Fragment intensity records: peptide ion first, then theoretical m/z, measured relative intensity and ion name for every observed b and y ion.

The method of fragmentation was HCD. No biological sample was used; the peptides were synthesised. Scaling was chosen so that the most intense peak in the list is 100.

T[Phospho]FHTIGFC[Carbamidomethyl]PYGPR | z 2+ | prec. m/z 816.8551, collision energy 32
175.119 1 y1
272.172 2 y2
329.193 3 y3
466.149 2 b3
589.309 8 y5
652.814 15 y11 2+
726.348 2 y12 2+
749.340 9 y6
896.408 9 y7
953.430 54 y8
1066.514 37 y9
1167.562 100 y10
1304.620 4 y11
1451.689 1 y12

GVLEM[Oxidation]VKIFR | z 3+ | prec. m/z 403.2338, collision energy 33
157.097 20 b2
175.119 29 y1
282.187 12 y4 2+
322.187 29 y2
331.721 15 y5 2+
405.239 57 y6 2+
435.271 93 y3
469.760 35 y7 2+
526.302 59 y8 2+
563.366 100 y4
662.435 83 y5
809.470 35 y6

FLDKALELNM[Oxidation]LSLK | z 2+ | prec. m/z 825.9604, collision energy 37
147.113 100 y1
260.197 40 y2
261.160 67 b2
347.229 60 y3
376.187 33 b3
460.313 33 y4
575.319 60 b5
607.348 20 y5
688.403 13 b6
721.391 27 y6
834.475 33 y7
930.529 13 b8
963.518 33 y8
1044.572 20 b9
1076.602 27 y9
1147.639 27 y10

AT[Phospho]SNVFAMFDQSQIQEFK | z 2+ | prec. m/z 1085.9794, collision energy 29
147.113 13 y1
294.181 41 y2
423.224 31 y3
454.133 15 b4
551.282 69 y4
664.366 40 y5
792.425 22 y6
879.457 45 y7
1007.516 38 y8
1122.543 84 y9
1269.611 100 y10
1400.651 93 y11
1471.689 70 y12
1618.757 54 y13

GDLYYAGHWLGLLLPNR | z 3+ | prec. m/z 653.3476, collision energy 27
173.056 2 b2
175.119 2 y1
193.611 2 y3 2+
250.153 4 y4 2+
286.140 31 b3
306.695 1 y5 2+
363.237 2 y6 2+
386.215 96 y3
449.203 8 b4
499.299 52 y4
532.235 3 b9 2+
588.777 2 b10 2+
609.859 8 y10 2+
612.266 4 b5
612.383 48 y5
617.288 9 b11 2+
638.370 12 y11 2+
673.888 26 y12 2+
683.304 2 b6
725.467 5 y6
730.372 4 b13 2+
755.420 100 y13 2+
782.488 52 y7
836.952 59 y14 2+
877.384 4 b8
892.462 1 b16 2+
893.494 7 y15 2+
895.572 10 y8
1063.463 9 b9
1081.652 10 y9
1176.547 5 b10
1233.569 18 b11
1346.653 18 b12
1459.737 5 b13

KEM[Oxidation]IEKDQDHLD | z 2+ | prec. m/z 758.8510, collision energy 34
247.129 19 y2
258.145 20 b2
384.188 77 y3
405.180 23 b3
499.215 17 y4
500.223 7 y8 2+
518.264 16 b4
627.273 45 y5
630.282 26 y10 2+
635.790 100 b10 2+
647.307 13 b5
692.332 80 b11 2+
694.804 13 y11 2+
742.300 38 y6
775.402 10 b6
870.395 36 y7
890.429 10 b7
999.438 38 y8
1018.487 6 b8
1112.522 26 y9
1133.514 19 b9
1388.600 6 y11